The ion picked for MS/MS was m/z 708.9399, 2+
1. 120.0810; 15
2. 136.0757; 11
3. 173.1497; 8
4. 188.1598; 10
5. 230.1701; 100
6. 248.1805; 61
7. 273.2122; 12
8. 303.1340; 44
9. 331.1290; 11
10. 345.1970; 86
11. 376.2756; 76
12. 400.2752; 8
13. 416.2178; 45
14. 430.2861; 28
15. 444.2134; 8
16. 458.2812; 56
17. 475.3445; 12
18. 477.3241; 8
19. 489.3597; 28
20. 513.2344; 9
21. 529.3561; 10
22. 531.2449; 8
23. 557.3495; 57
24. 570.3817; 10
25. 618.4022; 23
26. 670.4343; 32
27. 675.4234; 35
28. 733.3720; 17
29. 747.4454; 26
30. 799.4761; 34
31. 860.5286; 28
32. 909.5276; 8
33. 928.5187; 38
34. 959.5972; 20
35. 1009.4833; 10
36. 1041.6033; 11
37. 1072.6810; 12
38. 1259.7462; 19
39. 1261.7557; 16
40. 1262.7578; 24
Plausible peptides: {"(+229.16)-DIVLEEIK(+229.16)": "confident, 99%"}
Formula: C59[13C]8H115N11[15N]2O19
Calculated mass: 1415.8641 Da
Error: +0.8 ppm
Explained intensity: 62%
Backbone bonds with an ion: 7 of 7
From protein: Molybdenum cofactor biosynthesis protein 1 (MOCS1, Q9NZB8)
Residues: 614-621
Observed mass: 1415.865 Da
Order not fixed by the main ion series: none
Peak labels: {"376.2756": "y1", "489.3597": "y2", "618.4022": "y3", "747.4454": "y4", "860.5286": "y5", "959.5972": "y6", "1072.6810": "y7", "345.1970": "b1", "458.2812": "b2", "557.3495": "b3", "670.4343": "b4", "799.4761": "b5", "928.5187": "b6", "1041.6033": "b7", "430.2861": "a2", "529.3561": "a3", "230.1701": "tag ion"}

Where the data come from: This one is from Homo sapiens. Experimental condition: material: lung tissue; clinical group: never-smoker lung adenocarcinoma without EGFR or ALK alteration; extract: tryptic peptides, high-pH reversed-phase fraction, global proteome; fraction: 8. The protein sample was treated with trypsin for digestion. Instrument: Q Exactive, HCD.